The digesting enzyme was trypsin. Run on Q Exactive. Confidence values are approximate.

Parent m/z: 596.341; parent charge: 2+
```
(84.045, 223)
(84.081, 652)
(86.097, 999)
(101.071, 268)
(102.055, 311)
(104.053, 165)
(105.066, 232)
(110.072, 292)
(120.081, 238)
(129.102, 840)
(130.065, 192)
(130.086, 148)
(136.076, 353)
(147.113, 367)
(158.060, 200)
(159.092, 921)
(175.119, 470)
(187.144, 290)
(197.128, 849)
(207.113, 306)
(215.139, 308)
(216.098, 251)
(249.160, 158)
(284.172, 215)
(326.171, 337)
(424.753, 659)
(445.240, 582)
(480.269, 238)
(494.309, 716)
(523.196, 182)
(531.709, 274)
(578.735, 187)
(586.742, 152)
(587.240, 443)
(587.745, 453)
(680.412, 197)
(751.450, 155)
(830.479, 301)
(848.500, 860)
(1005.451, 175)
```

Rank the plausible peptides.
LTEPASVPIHK - almost certain, 99%

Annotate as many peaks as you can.
imm E-H2O = 84.045, imm K-NH3 = 84.081, imm L/I = 86.097, imm E = 102.055, imm H = 110.072, y1-H2O = 129.102, y1-NH3 = 130.086, y1 = 147.113, a2 = 187.144, b2-H2O = 197.128, b2 = 215.139, y2 = 284.172, b3-H2O = 326.171, y8(2+) = 424.753, y9-H2O(2+) = 480.269, y4 = 494.309, y6 = 680.412, y7 = 751.450, y8 = 848.500

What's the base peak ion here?
The peak at m/z 86.097 is assigned to imm L/I, which represents the immonium ion of leucine or isoleucine.